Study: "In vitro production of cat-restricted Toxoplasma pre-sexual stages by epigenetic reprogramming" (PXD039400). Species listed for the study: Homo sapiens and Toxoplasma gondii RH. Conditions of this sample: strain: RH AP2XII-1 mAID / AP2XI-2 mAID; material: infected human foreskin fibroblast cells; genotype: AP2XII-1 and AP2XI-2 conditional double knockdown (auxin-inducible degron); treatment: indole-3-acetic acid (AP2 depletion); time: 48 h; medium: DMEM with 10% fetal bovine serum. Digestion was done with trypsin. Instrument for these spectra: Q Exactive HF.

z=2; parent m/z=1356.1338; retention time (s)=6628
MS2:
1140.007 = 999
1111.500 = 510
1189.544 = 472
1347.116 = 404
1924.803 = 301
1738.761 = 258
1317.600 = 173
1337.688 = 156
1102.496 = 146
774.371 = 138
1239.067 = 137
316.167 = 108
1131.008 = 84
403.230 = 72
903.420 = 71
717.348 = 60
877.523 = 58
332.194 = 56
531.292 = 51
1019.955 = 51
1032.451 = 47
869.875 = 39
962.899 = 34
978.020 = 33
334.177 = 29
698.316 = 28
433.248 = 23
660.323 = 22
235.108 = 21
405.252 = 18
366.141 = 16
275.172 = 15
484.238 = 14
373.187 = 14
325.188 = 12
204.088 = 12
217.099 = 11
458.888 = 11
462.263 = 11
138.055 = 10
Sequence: FSVVGPSLGEEYEREEEGGEQAGGAK 99%
Modifications: none
Calculated monoisotopic mass: 2710.2358 Da
Intensity explained: 91%
Backbone bonds with an ion: 16 of 25
Species: Toxoplasma gondii
Measured neutral mass: 2710.253 Da
Residues whose order the peaks leave open: F1-S2, P6-L8, G9-E10, E11-E13, R14-E15, G24-K26
Fragment annotation: 217.099 [b2-H2O], 235.108 [b2], 275.172 [y3], 316.167 [b3-H2O], 332.194 [y4], 334.177 [b3], 403.230 [y5], 405.252 [a4], 433.248 [b4], 484.238 [int. PSLGE], 531.292 [y6], 660.323 [y7], 717.348 [y8], 774.371 [y9], 869.875 [y16^2+], 903.420 [y10], 962.899 [y18^2+], 1032.451 [y11], 1102.496 [y21-H2O^2+], 1111.500 [y21^2+], 1131.008 [y22-H2O^2+], 1140.007 [y22^2+], 1189.544 [y23^2+], 1239.067 [y24^2+], 1317.600 [y13], 1347.116 [parent-H2O^2+], 1738.761 [y16], 1924.803 [y18]